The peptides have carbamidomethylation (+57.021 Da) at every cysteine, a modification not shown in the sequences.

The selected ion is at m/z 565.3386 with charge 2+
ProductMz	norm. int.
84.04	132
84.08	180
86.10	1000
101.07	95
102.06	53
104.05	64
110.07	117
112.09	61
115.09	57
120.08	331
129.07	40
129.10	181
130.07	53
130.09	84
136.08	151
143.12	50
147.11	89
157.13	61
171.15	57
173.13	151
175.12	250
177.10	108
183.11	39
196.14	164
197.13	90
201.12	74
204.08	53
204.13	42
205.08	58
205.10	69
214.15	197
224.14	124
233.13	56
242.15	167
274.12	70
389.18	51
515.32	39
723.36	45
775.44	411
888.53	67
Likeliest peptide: QIIPYQIVR (95%)
Modifications: none | Formula: C53H88N14O13 | Calculated monoisotopic mass: 1128.6655 Da | Matched intensity: 53% | Bond coverage: 4 of 8 | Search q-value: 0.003 | Protein match: Uncharacterized protein (NITMOv2_2068, A0A0K2GC11) | Measured neutral mass: 1128.663 Da | Stretches of unproven order: Q1-I2, P4-Y5, Q6-V8
Explained peaks: 86.10 = Imm-L/I, 775.44 = y6, 175.12 = y1, 214.15 = a2, 242.15 = b2, 136.08 = Imm-Y, 84.04 = Imm-Q-NH3, 224.14 = b2-H2O, 101.07 = a1, 888.53 = y7, 112.09 = Imm-R-NH3, 389.18 = int(PYQ), 515.32 = y4

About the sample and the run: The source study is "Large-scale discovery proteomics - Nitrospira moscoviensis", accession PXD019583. The biological source of the sample is Nitrospira moscoviensis. The sample: run type: fraction series; strain: M-1; genome: NZ_CP011801.1; material: cells; medium: NOB mineral salts medium with nitrite; setting: membrane bioreactor, steady state; extract: soluble protein fraction, high pH reversed-phase fractionated; fraction: high pH fraction 4. Proteins were digested with trypsin. Acquisition was done on Q Exactive.